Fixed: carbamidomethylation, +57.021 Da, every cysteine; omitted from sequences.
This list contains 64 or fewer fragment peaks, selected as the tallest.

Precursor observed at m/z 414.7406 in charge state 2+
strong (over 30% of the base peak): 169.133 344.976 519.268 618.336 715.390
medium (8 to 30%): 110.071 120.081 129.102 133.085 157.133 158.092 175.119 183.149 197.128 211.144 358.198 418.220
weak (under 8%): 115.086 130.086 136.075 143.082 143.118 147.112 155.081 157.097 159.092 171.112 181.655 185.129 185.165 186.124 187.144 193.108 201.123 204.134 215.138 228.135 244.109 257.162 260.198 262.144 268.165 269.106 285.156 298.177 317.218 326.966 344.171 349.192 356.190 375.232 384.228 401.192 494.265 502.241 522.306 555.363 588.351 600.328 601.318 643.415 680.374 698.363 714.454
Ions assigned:
158.092 → y1-NH3
159.092 → imm W
169.133 → int. PV-CO
175.119 → y1
183.149 → a2
197.128 → int. PV
201.123 → int. VT
211.144 → b2
244.109 → int. GW
298.177 → int. PVT
344.171 → y2-NH3
349.192 → y6-H2O²⁺
358.198 → y6²⁺
401.192 → y3-NH3
418.220 → y3
502.241 → y4-NH3
519.268 → y4
600.328 → y5-H2O
618.336 → y5
698.363 → y6-NH3
715.390 → y6
Likeliest peptide: LPVTGWR
Confidence: very high, 99%
Alternative assignments: none found
Elemental formula: C39H61N11O9
Theoretical neutral mass: 827.4654 Da
Backbone bonds with an ion: 5 of 6
Species: Mycobacterium tuberculosis
Observed mass: 827.467 Da
Order taken from the database: G5-W6

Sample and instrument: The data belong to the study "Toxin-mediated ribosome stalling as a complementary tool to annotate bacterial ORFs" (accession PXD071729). Sampled organism(s): Mycobacterium tuberculosis H37Rv. Proteins were proteolysed with trypsin. The mass spectrometer was Orbitrap Eclipse.